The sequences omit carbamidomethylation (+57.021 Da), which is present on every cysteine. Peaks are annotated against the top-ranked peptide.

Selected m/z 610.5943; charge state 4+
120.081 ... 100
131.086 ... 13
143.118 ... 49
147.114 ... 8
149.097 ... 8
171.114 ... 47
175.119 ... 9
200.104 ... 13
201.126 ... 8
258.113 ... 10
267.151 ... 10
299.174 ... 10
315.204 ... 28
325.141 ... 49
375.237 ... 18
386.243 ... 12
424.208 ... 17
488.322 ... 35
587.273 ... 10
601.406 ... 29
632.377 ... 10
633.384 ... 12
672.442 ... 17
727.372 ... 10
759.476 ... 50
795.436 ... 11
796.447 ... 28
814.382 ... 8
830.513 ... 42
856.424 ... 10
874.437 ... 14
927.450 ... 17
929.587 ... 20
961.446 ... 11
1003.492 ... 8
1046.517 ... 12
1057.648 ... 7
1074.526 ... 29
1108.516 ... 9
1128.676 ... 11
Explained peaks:
  759.476 y(7)
  143.118 a(2)
  171.114 b(2)
  830.513 y(8)
  488.322 y(4)
  601.406 y(5)
  929.587 y(9)
  375.237 y(3)
  672.442 y(6)
  200.104 internal-AQ
  1128.676 y(11)
  299.174 internal-VAQ
  175.119 y(1)
  201.126 internal-LS
  1057.648 y(10)
First choice: AVLSSPAVTEQEVAQVASAILSLR (prob. 90%)
Mods: none; Calculated mass: 2438.3381 Da; Intensity explained: 44%; Bonds covered: 11 of 23; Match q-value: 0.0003; From protein: Laminin subunit beta-3 (LAMB3, Q13751); Neutral mass: 2438.348 Da; Residues the ladder does not order: A1-V2, L3-V13, S22-L23

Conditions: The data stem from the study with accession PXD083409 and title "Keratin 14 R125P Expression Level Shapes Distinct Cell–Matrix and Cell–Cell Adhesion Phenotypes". organism=Homo sapiens. Conditions of this sample: material: integrin adhesion complexes from keratinocytes; time: 72 h culture; extract: DTBP-crosslinked integrin adhesion complex isolation, in-gel trypsin digestion. Proteins were subjected to digestion with trypsin. Data were collected on Q Exactive HF.